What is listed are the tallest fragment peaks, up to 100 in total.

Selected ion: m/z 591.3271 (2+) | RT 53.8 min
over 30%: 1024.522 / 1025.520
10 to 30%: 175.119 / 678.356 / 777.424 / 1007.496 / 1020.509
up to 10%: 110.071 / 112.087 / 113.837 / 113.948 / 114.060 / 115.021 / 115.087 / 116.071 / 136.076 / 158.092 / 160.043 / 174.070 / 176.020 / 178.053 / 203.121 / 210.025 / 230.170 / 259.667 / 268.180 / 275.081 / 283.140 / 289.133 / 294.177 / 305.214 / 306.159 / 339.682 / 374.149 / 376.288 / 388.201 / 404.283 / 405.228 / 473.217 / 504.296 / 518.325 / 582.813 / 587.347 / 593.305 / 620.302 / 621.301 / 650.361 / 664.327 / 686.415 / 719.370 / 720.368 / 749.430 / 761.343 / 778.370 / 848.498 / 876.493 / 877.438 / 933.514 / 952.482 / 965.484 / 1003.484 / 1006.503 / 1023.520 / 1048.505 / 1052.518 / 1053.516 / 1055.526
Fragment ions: y1 = 175.119, y2 = 306.159, y3 = 405.228, y4 = 504.296, y5 = 664.327, y6 = 778.370, b1 = 404.283, b2 = 518.325, b3 = 678.356, b4 = 777.424, b5 = 876.493, y1-NH3 = 158.092, y2-NH3 = 289.133, y3-NH3 = 388.201, y6-NH3 = 761.343, a1 = 376.288, a3 = 650.361, a4 = 749.430, a5 = 848.498, parent-NH3(2+) = 582.813, int. NC(cam)V = 374.149, int. NC(cam)VV = 473.217, R-NH3 immonium = 112.087, intact tag = 305.214
Shortlist:
1. (tmtpro)-VNC(cam)VVMR, 99%
PTMs: a TMTpro tag on the N-terminus and carbamidomethylation on C3; Calculated mass: 1180.6381 Da; Bonds covered: 6 of 6; Organism: Mus musculus; Measured neutral mass: 1180.640 Da; Order taken from the database: none

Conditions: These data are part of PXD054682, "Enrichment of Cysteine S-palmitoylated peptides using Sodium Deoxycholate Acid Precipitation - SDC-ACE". Species in the dataset: Acyrthosiphon pisum and Mus musculus. Sample conditions: material: tissue membrane protein fraction (pooled TMT mix of six tissues); tmt channels: kidney, heart, brain, liver, brown adipose tissue, white adipose tissue (2 replicates each), tissue mixture; extract: SDC-ACE enriched de-palmitoylated peptides; method: TMTpro labelling, high pH RP fractionation, Orbitrap Exploris 480, HCD; fraction: high pH fraction 05. The proteins underwent trypsin digestion. Fragmentation by HCD.